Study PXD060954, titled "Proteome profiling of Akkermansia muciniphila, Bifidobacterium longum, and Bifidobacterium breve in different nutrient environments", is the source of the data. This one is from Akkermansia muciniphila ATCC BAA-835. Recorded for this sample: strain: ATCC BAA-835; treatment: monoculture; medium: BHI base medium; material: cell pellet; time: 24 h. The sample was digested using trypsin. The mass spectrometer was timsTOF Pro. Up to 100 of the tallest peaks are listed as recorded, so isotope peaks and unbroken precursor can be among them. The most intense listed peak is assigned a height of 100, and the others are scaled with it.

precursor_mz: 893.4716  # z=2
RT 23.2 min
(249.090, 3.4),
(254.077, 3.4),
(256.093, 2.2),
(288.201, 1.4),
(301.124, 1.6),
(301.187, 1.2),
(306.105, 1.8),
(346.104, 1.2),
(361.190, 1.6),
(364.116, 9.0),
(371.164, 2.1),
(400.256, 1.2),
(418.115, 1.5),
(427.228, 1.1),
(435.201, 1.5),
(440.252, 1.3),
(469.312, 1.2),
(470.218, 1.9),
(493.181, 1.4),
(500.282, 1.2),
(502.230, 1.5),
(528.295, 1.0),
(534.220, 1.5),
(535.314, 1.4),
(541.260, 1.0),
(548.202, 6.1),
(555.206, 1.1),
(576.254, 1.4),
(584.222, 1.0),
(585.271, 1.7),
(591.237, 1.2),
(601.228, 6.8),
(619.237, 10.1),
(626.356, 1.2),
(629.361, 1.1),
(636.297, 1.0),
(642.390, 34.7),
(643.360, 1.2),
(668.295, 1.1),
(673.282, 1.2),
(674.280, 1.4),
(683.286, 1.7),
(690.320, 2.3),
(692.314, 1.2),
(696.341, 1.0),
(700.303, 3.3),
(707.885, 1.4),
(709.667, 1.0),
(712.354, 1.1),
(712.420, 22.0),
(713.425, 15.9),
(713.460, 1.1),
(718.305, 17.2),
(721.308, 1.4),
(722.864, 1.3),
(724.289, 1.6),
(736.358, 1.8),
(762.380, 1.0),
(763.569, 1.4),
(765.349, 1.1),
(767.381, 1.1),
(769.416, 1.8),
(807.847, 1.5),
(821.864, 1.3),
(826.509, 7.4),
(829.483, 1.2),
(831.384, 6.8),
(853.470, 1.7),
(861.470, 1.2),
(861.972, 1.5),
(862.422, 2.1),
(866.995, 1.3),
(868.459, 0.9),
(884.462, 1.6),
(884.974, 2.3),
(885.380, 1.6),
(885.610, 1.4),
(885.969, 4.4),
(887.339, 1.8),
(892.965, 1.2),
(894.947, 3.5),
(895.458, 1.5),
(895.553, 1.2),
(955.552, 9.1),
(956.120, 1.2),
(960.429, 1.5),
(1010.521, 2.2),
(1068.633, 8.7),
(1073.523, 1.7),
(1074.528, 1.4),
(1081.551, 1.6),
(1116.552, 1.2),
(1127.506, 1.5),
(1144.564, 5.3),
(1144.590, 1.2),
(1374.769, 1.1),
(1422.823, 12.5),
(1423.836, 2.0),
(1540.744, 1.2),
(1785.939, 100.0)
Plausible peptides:
* M[Oxidation]TDPSAVLELAPGSILR: 0.99
Elemental formula: C77H132N20O26S
Calculated mass: 1784.9342 Da
Matched intensity: 64%
Cleavages seen: 10 of 16
Taxon: Akkermansia muciniphila
Stretches of unproven order: M1-T2, P4-S5, P12-I15, L16-R17
Fragment matches: b2 (249.090), y2 (288.201), b3-H2O (346.104), b3 (364.116), b5 (548.202), a6 (591.237), b6-H2O (601.228), b6 (619.237), y6 (642.390), b7-H2O (700.303), b7 (718.305), y8 (826.509), b8 (831.384), prec-CH4SO²⁺ (861.470), prec-CH4SO²⁺+i (861.972), prec-H2O²⁺ (884.462), y9 (955.552), b9 (960.429), y10 (1068.633), b10 (1073.523), b10+i (1074.528), a11 (1116.552), b11 (1144.564), y14 (1422.823), y14+i (1423.836), prec (1785.939)